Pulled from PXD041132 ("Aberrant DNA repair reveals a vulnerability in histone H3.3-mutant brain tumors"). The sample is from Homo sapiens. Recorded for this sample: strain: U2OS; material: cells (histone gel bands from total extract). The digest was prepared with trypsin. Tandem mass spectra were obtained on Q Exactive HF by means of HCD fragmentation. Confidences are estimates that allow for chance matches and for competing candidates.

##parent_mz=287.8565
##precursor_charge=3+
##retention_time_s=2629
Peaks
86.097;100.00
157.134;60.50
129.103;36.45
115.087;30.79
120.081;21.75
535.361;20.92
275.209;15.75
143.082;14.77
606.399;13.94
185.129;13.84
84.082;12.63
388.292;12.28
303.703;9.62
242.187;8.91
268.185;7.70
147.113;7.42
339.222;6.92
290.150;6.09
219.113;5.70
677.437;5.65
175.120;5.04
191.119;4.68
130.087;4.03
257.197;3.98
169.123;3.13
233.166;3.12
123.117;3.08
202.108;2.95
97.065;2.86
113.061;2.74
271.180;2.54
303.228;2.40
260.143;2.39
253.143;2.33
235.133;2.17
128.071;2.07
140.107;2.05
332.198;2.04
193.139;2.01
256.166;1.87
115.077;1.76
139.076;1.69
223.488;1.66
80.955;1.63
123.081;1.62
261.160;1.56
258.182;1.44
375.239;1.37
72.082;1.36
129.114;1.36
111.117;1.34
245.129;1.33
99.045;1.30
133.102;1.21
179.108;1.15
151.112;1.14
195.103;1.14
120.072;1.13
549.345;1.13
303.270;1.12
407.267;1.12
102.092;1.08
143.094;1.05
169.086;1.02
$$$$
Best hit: ALAAFLKK
How sure: 99%
Could also be: none
Mods: none
Theoretical neutral mass: 860.5484 Da
Backbone bonds with an ion: 6 of 7
Protein match: Small ribosomal subunit protein eS19 (RPS19, P39019)
Order taken from the database: A1-L2
Marked peaks:
immonium K-NH3: 84.082
immonium L/I: 86.097
int AA-CO: 115.087
immonium F: 120.081
y1-H2O: 129.103
y1-NH3: 130.087
int AA: 143.082
y1: 147.113
a2: 157.134
b2: 185.129
int AF-CO: 191.119
int AF: 219.113
int FL-CO: 233.166
int LK: 242.187
b3: 256.166
y2-H2O: 257.197
y2-NH3: 258.182
int FL: 261.160
y4++: 268.185
y2: 275.209
int AAF: 290.150
y5++: 303.703
int AFL: 332.198
y6++: 339.222
y3: 388.292
y4: 535.361
y5: 606.399
y6: 677.437